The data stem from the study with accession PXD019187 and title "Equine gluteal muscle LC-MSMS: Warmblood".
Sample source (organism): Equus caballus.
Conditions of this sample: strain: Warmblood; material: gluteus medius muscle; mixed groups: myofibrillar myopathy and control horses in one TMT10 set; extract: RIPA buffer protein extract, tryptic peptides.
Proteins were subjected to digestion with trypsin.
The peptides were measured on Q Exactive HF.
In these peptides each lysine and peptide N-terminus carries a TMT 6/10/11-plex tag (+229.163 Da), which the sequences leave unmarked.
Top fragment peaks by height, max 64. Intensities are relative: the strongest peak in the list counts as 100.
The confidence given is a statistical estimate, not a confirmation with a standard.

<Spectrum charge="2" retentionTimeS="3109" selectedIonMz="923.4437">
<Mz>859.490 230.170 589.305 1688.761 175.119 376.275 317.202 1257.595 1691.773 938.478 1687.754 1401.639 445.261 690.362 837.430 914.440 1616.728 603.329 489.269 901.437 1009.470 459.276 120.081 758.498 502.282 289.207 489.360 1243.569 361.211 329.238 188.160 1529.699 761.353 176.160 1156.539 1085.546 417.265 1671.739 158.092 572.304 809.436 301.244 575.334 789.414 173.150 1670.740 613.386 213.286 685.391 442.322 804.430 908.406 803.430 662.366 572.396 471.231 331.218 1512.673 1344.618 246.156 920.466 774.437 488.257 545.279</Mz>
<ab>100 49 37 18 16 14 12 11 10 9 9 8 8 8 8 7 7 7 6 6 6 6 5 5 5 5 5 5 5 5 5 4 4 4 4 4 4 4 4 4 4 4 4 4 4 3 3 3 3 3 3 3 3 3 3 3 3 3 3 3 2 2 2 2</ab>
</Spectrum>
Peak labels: 175.119 y1 +R | 246.156 y2 +A | 488.257 y4 +NQ | 589.305 y5 +T | 761.353 y7 +GD | 1009.470 y9 +TF | 1156.539 y10 +F | 1243.569 y11 +S | 1344.618 y12 +T | 1401.639 y13 +G | 1529.699 y14 +Q | 317.202 b1 +S | 445.261 b2 +Q | 502.282 b3 +G | 603.329 b4 +T | 690.362 b5 +S | 837.430 b6 +F | 938.478 b7 +T | 1085.546 b8 +F | 1257.595 b10 +GD | 158.092 y1-NH3 | 471.231 y4-NH3 | 1512.673 y14-NH3 | 920.466 b7-H2O | 289.207 a1 | 417.265 a2 | 575.334 a4 | 662.366 a5 | 809.436 a6 | 914.440 prec-H2O^2+ | 120.081 imm(F) | 230.170 tag ion
Ranking:
1) SQGTSFTFGDTNQAR [very high, 99%]
Chemical formula: C75[13C]4H121N22[15N]O28
Calculated mass: 1844.8856 Da
Error: -6.9 ppm
Share of listed intensity explained: 50%
Backbone bonds with an ion: 12 of 14
Order taken from the database: G9-D10, N12-Q13